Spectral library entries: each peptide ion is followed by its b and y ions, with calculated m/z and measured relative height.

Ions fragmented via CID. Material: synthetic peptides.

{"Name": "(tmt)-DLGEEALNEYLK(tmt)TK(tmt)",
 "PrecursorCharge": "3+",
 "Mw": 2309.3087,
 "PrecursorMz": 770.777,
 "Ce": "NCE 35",
 "peaks": [[917.504,100,"b12^2"],[983.567,95,"y13^2"],[555.868,79,"y5^2"],[834.581,74,"y3"],[927.025,73,"y12^2"],[844.425,61,"b6"],[644.345,51,"b4"],[477.323,48,"y2"],[957.509,45,"b7"],[345.197,43,"b1"],[947.665,42,"y4"],[968.027,40,"b13^2"],[1200.595,39,"b9"],[376.276,33,"y1"],[677.411,33,"y7^2"],[833.993,33,"y10^2"],[733.953,32,"y8^2"],[620.389,27,"y6^2"],[1110.729,25,"y5"],[773.388,24,"b5"],[1071.552,23,"b8"],[458.281,21,"b2"],[474.336,17,"y4^2"],[515.303,15,"b3"],[417.794,14,"y3^2"],[898.514,14,"y11^2"],[1363.658,12,"b10"],[1353.814,11,"y7"],[1476.742,10,"b11"],[1239.771,9,"y6"],[1466.898,2,"y8"],[1537.935,1,"y9"],[1796.021,1,"y11"]]}

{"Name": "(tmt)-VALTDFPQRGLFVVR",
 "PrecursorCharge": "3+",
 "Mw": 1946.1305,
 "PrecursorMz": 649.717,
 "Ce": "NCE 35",
 "peaks": [[609.859,100,"y10^2"],[729.434,34,"b5"],[837.482,4,"b13^2"],[787.948,2,"b12^2"],[809.957,2,"y14^2"],[887.017,2,"b14^2"],[329.239,1,"b1"],[400.276,1,"b2"],[513.360,1,"b3"],[690.430,1,"y6"],[876.503,1,"b6"]]}

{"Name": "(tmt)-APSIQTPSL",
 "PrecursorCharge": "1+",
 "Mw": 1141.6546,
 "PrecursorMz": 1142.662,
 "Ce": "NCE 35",
 "peaks": [[827.482,100,"b6"],[726.435,55,"b5"],[842.462,35,"y8"],[598.376,23,"b4"],[1011.567,11,"b8"],[485.292,8,"b3"],[417.234,2,"y4"],[398.260,1,"b2"],[924.535,1,"b7"]]}

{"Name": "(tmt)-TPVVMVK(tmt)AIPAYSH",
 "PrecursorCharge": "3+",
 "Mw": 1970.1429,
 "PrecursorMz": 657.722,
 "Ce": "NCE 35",
 "peaks": [[699.451,100,"b9^2"],[908.544,33,"b13^2"],[574.262,25,"y5"],[642.909,21,"b8^2"],[865.028,19,"b12^2"],[783.496,13,"b11^2"],[607.858,9,"y9^2"],[331.218,4,"b1"],[820.973,4,"y13^2"],[243.109,2,"y2"],[406.172,2,"y3"],[626.407,2,"b4"],[687.346,2,"y6"],[758.383,2,"y7"],[477.209,1,"y4"],[527.339,1,"b3"],[747.978,1,"b10^2"],[757.448,1,"b5"],[856.516,1,"b6"]]}

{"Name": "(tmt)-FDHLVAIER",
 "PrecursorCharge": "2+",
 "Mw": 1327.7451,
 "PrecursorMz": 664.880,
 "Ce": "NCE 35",
 "peaks": [[837.494,100,"y7"],[492.266,90,"b2"],[456.761,26,"b6^2"],[1154.641,23,"b8"],[841.477,18,"b5"],[629.324,17,"b3"],[952.521,16,"y8"],[912.514,14,"b6"],[587.351,13,"y5"],[742.409,13,"b4"],[421.242,12,"b5^2"],[371.708,10,"b4^2"],[377.239,9,"b1"],[700.435,9,"y6"],[1025.598,9,"b7"],[488.283,6,"y4"],[577.824,5,"b8^2"],[417.246,3,"y3"],[513.303,2,"b7^2"],[304.162,1,"y2"]]}

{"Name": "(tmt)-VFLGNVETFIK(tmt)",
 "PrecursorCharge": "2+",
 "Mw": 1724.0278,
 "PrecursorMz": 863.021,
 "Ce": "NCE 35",
 "peaks": [[1136.651,100,"y8"],[1396.804,84,"y10"],[476.307,72,"b2"],[376.276,69,"y1"],[737.476,68,"y4"],[760.456,68,"b5"],[589.391,64,"b3"],[988.567,51,"b7"],[329.239,49,"b1"],[1249.735,46,"y9"],[1349.767,46,"b10"],[636.428,36,"y3"],[489.360,33,"y2"],[965.587,29,"y6"],[1079.630,29,"y7"],[646.413,28,"b4"],[1236.683,26,"b9"],[1089.614,21,"b8"],[866.518,11,"y5"],[433.763,1,"y5^2"]]}

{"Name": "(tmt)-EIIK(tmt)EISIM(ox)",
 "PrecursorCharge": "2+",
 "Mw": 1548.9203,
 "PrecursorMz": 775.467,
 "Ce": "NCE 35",
 "peaks": [[636.402,100,"b7^2"],[692.944,91,"b8^2"],[592.886,70,"b6^2"],[536.344,51,"b5^2"],[472.297,19,"b2"],[1184.766,12,"b6"],[359.213,10,"b1"],[585.381,9,"b3"],[965.554,8,"y6"],[1071.681,7,"b5"],[1078.638,7,"y7"],[1191.722,6,"y8"],[1271.797,6,"b7"],[942.639,5,"b4"],[1384.882,2,"b8"],[279.137,1,"y2"],[366.169,1,"y3"]]}

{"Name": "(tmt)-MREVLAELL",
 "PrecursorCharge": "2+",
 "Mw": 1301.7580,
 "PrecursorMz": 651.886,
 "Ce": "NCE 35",
 "peaks": [[586.339,100,"b8^2"],[529.797,91,"b7^2"],[1058.587,16,"b7"],[465.276,9,"b6^2"],[429.757,6,"b5^2"],[517.312,5,"b2"],[929.544,5,"b6"],[245.186,3,"y2"],[558.350,2,"y5"],[858.507,2,"b5"],[1171.671,2,"b8"],[646.354,1,"b3"],[745.423,1,"b4"]]}

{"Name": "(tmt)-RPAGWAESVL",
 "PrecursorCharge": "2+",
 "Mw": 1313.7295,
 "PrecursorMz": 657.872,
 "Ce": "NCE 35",
 "peaks": [[542.790,100,"b8^2"],[592.325,45,"b9^2"],[499.274,33,"b7^2"],[1084.574,9,"b8"],[386.271,7,"b1"],[997.542,7,"b7"],[434.753,6,"b6^2"],[868.499,4,"b6"],[399.235,3,"b5^2"],[797.462,3,"b5"],[929.473,3,"y9"],[554.361,2,"b3"],[611.383,2,"b4"],[1183.642,2,"b9"],[231.170,1,"y2"]]}

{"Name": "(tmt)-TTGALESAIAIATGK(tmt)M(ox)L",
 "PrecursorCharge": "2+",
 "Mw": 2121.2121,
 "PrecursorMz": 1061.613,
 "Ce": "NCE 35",
 "peaks": [[922.548,100,"b15^2"],[802.451,80,"b6"],[1144.641,80,"b10"],[1257.725,80,"b11"],[960.520,60,"b8"],[1073.604,60,"b9"],[865.501,50,"y6"],[889.483,40,"b7"],[996.066,40,"b16^2"],[560.324,30,"b4"],[673.408,30,"b5"],[978.586,30,"y7"],[1320.776,30,"y11"],[1328.762,30,"b12"],[794.464,20,"y5"],[1049.623,20,"y8"],[1162.707,20,"y9"],[489.287,10,"b3"],[693.417,10,"y4"],[1429.810,10,"b13"],[1449.818,10,"y12"]]}

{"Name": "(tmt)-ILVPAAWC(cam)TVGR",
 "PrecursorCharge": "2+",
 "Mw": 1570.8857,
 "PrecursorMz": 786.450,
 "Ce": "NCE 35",
 "peaks": [[1017.493,100,"y9"],[456.338,51,"b2"],[555.407,50,"b3"],[1229.646,34,"y11"],[343.254,30,"b1"],[1116.562,27,"y10"],[794.534,6,"b6"],[723.497,4,"b5"],[920.441,4,"y8"],[980.613,3,"b7"],[592.287,2,"y5"],[652.460,2,"b4"],[778.366,2,"y6"],[849.404,2,"y7"],[1397.781,2,"b11"],[1140.644,1,"b8"]]}

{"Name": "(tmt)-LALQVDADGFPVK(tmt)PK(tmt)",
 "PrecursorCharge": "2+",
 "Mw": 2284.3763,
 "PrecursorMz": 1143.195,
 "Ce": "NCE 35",
 "peaks": [[1055.593,100,"b8"],[1230.797,79,"y7"],[1026.708,66,"y5"],[869.529,49,"b6"],[1259.683,40,"b10"],[473.328,31,"y2"],[1416.861,25,"y9"],[655.434,24,"b4"],[830.586,20,"y3"],[907.035,19,"b13^2"],[1813.062,18,"b13"],[754.502,17,"b5"],[1531.888,12,"y10"],[414.291,11,"b2"],[527.375,11,"b3"],[1112.615,11,"b9"],[940.567,9,"b7"],[1455.804,9,"b12"],[708.934,8,"y9^2"],[615.902,7,"y7^2"],[1173.776,7,"y6"],[1345.824,7,"y8"],[1630.957,6,"y11"],[376.276,5,"y1"],[972.072,5,"y14^2"],[343.254,4,"b1"],[955.561,3,"b14^2"],[1759.015,3,"y12"],[880.011,2,"y12^2"],[929.655,2,"y4"],[936.553,2,"y13^2"],[1943.137,2,"y14"],[673.416,1,"y8^2"],[815.982,1,"y11^2"],[1356.736,1,"b11"],[1872.099,1,"y13"],[1910.115,1,"b14"]]}

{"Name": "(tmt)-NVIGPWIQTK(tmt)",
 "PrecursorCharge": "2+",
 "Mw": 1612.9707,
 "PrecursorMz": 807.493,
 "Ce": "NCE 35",
 "peaks": [[1058.620,100,"y7"],[443.282,59,"b2"],[556.366,55,"b3"],[1171.704,51,"y8"],[1001.598,42,"y6"],[344.213,36,"b1"],[613.387,34,"b4"],[605.382,27,"y3"],[1009.603,19,"b7"],[477.323,17,"y2"],[718.466,13,"y4"],[376.276,12,"y1"],[896.519,12,"b6"],[1137.662,12,"b8"],[1270.772,11,"y9"],[1238.709,6,"b9"],[904.545,4,"y5"],[529.813,2,"y7^2"],[501.303,1,"y6^2"],[710.440,1,"b5"]]}